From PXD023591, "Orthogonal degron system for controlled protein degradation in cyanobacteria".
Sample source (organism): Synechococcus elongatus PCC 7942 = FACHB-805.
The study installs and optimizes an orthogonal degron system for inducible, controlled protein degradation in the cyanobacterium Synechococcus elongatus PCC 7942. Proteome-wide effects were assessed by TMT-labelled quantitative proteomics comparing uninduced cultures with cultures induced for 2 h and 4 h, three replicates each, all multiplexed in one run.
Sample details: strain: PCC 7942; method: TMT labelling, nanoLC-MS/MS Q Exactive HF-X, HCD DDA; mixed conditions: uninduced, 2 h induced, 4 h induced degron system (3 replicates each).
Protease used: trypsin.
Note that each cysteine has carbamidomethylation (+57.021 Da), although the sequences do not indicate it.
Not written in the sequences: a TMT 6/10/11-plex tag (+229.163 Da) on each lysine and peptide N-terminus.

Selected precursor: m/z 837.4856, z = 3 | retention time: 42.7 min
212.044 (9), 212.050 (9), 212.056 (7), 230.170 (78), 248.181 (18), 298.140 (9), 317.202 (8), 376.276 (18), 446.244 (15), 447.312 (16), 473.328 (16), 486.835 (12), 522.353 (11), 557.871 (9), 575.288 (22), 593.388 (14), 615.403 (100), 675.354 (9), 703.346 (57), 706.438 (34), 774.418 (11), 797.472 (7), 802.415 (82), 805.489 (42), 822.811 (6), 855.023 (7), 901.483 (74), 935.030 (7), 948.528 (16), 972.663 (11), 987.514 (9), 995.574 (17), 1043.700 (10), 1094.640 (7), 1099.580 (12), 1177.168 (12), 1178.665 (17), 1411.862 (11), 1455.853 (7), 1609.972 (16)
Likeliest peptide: SEEQVVPTPEAAAKPAAK (99%)
Modified residues: only the fixed ones
Precursor mass error: -0.4 ppm
Explained intensity: 83%
Cleavages seen: 14 of 17
Species: Synechococcus elongatus
Residues the ladder does not order: P7-T8, P9-E10, P15-A16
Peak identities:
ion	m/z
y1	376.276
y2	447.312
y4	615.403
y5	972.663
y5^2	486.835
y6	1043.700
y6^2	522.353
y7^2	557.871
y8^2	593.388
y10	1411.862
y10^2	706.438
y12	1609.972
y12^2	805.489
y13^2	855.023
b1	317.202
b2	446.244
b3	575.288
b4	703.346
b5	802.415
b6	901.483
b8	1099.580
b14^2	948.528
a4	675.354
a5	774.418
int(PEA)	298.140
int(PEAAAK)	797.472
tag ion	230.170